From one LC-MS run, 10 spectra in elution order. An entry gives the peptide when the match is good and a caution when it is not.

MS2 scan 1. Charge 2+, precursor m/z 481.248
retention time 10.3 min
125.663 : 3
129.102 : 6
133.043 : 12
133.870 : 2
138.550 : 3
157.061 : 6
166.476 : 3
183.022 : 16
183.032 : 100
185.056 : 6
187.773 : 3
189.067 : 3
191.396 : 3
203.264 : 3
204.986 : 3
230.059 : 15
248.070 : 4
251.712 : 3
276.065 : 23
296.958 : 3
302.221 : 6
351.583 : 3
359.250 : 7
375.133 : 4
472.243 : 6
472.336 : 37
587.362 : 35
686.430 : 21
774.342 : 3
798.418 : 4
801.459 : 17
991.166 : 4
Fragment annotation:
y(3): 472.336
y(4): 587.362
b(2): 276.065
y(5): 686.430
y(6): 801.459
a(1): 133.043
y(2): 359.250
parent-H2O^2: 472.243
a(2): 248.070
b(3): 375.133
Best candidate: C[Carbamidomethyl]DVDIR[Methyl]R[Methyl] 90%

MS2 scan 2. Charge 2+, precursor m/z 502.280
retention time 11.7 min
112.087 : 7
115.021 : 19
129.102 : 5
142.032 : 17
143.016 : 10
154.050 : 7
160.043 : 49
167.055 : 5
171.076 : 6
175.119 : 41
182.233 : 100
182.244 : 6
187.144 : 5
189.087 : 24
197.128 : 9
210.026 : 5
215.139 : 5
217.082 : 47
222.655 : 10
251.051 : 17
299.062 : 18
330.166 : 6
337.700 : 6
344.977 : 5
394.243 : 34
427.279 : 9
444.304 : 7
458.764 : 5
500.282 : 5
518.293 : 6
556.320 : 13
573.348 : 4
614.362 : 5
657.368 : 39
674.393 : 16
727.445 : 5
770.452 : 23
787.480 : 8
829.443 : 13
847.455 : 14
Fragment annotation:
b(2): 217.082
y(1): 175.119
y(5)-NH3: 657.368
y(6)^2: 394.243
a(2): 189.087
y(6)-NH3: 770.452
y(5): 674.393
y(4)-NH3: 556.320
b(7): 829.443
int IT-H2O: 197.128
y(3)-NH3: 427.279
y(6): 787.480
Imm-R-NH3: 112.087
y(3): 444.304
b(3): 330.166
y(5)^2: 337.700
y(7)^2: 458.764
int TELR: 500.282
int IT-CO: 187.144
int IT: 215.139
y(4): 573.348
Best candidate: SEITELRR 90%

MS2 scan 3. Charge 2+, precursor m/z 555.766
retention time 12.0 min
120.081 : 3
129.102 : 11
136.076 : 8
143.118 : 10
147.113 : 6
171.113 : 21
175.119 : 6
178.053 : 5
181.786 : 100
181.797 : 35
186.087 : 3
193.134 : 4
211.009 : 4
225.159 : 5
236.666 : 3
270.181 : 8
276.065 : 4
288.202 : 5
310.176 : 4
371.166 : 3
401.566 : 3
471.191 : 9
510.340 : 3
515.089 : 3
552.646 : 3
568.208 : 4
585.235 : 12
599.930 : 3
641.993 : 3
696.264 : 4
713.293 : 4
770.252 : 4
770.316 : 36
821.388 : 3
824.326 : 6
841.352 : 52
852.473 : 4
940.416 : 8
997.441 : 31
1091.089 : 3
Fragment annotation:
y(7): 841.352
y(6): 770.316
y(9): 997.441
b(2): 171.113
y(4): 585.235
y(1)-H2O: 129.102
a(2): 143.118
y(8): 940.416
Imm-Y: 136.076
b(3): 270.181
y(1): 147.113
y(7)-NH3: 824.326
y(4)-NH3: 568.208
y(2): 310.176
y(5): 713.293
int N[Deamidated]C[Carbamidomethyl]: 276.065
y(5)-NH3: 696.264
int GQ: 186.087
Best candidate: IGVAGQN[Deamidated]C[Carbamidomethyl]YK 85%

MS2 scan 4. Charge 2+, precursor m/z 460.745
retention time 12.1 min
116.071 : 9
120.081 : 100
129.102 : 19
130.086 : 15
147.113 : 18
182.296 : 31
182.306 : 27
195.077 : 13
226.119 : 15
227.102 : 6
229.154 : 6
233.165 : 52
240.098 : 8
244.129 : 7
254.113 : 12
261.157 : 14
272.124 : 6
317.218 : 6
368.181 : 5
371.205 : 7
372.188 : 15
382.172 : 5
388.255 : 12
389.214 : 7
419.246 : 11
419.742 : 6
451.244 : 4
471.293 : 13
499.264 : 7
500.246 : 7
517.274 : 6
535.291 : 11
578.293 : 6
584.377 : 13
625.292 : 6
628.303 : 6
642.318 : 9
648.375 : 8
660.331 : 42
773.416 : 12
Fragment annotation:
Imm-F: 120.081
a(2): 233.165
b(5): 660.331
y(1)-H2O: 129.102
y(1): 147.113
y(3)-NH3: 372.188
y(1)-NH3: 130.086
b(2): 261.157
y(6): 773.416
int E[Methyl]Q-H2O: 254.113
b(5)-H2O: 642.318
y(4)-NH3: 500.246
y(3): 389.214
y(3)-H2O: 371.205
y(2)-NH3: 244.129
y(4)-H2O: 499.264
y(4): 517.274
int E[Methyl]Q: 272.124
Best candidate: FLE[Methyl]QQNK 90%

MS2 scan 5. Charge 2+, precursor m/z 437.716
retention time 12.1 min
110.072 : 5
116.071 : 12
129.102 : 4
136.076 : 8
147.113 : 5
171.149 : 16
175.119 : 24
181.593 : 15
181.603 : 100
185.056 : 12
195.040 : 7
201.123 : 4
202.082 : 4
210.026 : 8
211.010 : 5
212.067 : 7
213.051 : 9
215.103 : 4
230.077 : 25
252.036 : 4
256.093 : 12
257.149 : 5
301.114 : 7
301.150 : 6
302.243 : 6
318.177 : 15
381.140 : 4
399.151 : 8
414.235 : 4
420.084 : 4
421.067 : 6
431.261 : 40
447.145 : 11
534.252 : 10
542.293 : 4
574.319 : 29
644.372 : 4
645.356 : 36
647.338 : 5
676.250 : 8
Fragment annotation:
y(3): 431.261
y(5): 645.356
y(4): 574.319
b(2): 230.077
y(1): 175.119
y(2): 318.177
b(2)-NH3: 213.051
b(3): 301.114
b(2)-H2O: 212.067
y(2)-NH3: 301.150
int E[Methyl]L: 257.149
a(2): 202.082
y(3)-NH3: 414.235
int AE[Methyl]: 215.103
Best candidate: DNAE[Methyl]LE[Methyl]R 90%

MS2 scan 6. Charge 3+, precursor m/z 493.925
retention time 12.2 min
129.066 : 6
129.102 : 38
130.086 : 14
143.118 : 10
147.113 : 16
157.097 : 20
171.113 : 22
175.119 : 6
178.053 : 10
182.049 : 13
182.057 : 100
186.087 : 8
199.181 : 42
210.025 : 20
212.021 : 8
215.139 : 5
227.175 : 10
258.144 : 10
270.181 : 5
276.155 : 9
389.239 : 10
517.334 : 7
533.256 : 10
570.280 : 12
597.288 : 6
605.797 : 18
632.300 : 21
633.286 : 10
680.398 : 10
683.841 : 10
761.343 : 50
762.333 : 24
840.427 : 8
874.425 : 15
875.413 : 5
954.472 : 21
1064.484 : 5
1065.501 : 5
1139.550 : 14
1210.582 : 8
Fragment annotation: no ion series assigned
Best candidate: none found

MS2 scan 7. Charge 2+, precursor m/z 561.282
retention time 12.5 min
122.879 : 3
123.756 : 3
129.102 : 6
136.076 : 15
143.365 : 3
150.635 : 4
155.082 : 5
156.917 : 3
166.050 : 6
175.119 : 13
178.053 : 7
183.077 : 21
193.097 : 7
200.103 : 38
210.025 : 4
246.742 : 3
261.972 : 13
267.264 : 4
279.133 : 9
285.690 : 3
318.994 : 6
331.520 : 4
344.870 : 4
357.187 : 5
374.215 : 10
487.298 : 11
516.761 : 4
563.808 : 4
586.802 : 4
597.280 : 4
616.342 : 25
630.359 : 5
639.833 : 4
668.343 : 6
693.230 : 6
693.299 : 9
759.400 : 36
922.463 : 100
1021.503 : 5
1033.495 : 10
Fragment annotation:
y(7): 922.463
b(2): 200.103
y(6): 759.400
y(5): 616.342
b(2)-NH3: 183.077
Imm-Y: 136.076
y(4): 487.298
y(3): 374.215
y(8)-NH3: 1033.495
y(3)-NH3: 357.187
y(8)-H2O^2: 516.761
Best candidate: AQYE[Methyl]EIANR[Methyl] 60% or AQYE[Methyl]E[Methyl]IANR 15% or AQYEE[Methyl]IANR[Methyl] 15%
These differ only in where the modification sits.

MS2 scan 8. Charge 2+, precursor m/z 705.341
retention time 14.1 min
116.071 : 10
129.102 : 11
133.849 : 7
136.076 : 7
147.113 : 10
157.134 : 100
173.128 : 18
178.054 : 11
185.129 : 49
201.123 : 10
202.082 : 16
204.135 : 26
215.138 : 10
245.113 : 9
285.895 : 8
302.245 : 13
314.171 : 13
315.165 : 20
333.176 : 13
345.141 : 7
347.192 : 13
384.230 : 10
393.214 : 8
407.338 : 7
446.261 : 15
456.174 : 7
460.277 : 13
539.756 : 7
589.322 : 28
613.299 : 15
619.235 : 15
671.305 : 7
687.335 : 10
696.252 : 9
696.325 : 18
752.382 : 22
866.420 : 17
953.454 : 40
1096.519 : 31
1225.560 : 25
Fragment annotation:
a(2): 157.134
b(2): 185.129
y(8): 953.454
y(9): 1096.519
y(5): 589.322
y(2): 204.135
y(10): 1225.560
y(6): 752.382
y(3)-H2O: 315.165
y(7): 866.420
int SN: 202.082
y(4): 446.261
y(3): 333.176
b(3): 314.171
y(1)-H2O: 129.102
y(1): 147.113
y(9)-H2O^2: 539.756
Imm-Y: 136.076
int E[Methyl]SN: 345.141
Best candidate: ALEE[Methyl]SNYE[Methyl]LEGK 75% or ALEE[Methyl]SNYELE[Methyl]GK 15%
These differ only in where the modification sits.

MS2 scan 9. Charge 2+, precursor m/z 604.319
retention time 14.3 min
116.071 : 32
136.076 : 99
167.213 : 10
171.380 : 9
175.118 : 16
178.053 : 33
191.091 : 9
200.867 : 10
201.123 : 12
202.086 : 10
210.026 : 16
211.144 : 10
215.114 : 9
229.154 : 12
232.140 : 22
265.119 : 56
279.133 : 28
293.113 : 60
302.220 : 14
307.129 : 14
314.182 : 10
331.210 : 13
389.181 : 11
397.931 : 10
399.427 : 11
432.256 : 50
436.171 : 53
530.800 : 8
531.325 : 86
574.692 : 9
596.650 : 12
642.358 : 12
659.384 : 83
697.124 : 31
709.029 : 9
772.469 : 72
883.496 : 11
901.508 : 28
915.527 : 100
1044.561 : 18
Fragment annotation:
Imm-Y: 136.076
y(5): 531.325
y(6): 659.384
y(7): 772.469
b(3): 436.171
y(4): 432.256
a(2): 279.133
y(8): 901.508
y(2): 232.140
y(9): 1044.561
y(1): 175.118
b(2): 307.129
y(3): 331.210
int VT: 201.123
y(6)-NH3: 642.358
y(8)-H2O: 883.496
y(3)-NH3: 314.182
y(2)-NH3: 215.114
Best candidate: YE[Methyl]ELQVTVGR 65% or YEE[Methyl]LQVTVGR 20%
These differ only in where the modification sits.

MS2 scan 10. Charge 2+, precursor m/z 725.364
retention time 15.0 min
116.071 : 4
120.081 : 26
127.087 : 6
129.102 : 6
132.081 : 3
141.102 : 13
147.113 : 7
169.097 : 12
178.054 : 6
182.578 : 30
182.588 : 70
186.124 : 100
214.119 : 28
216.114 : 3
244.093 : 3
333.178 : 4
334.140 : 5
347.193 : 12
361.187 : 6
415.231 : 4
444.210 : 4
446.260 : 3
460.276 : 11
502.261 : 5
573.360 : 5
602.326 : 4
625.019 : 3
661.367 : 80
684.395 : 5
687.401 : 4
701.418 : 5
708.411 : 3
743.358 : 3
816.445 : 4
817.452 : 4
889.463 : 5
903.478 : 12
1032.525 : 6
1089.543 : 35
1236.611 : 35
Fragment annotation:
a(2): 186.124
y(11): 1236.611
y(10): 1089.543
b(2): 214.119
Imm-F: 120.081
y(3): 347.193
y(8): 903.478
y(4): 460.276
y(1): 147.113
y(9): 1032.525
b(3): 361.187
y(1)-H2O: 129.102
int FGE: 334.140
y(6): 701.418
y(5): 573.360
y(6)-NH3: 684.395
y(7) isotope: 817.452
y(7): 816.445
int SDQL: 444.210
int DQ: 244.093
Best candidate: NVFGESDQLIGE[Methyl]K 85%

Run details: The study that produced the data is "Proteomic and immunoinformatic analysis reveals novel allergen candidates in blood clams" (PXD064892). Lyophilized clam soft tissue; 2D gel spots excised, Coomassie stained, in-gel trypsin digested, C18 StageTip desalted; nanoLC (EASY-nLC 1000, C18) coupled to Q Exactive HF MS/MS. In-solution S-Trap digests run on Orbitrap Exploris 240. Cleaved with trypsin. The mass spectrometer was Orbitrap Exploris 240.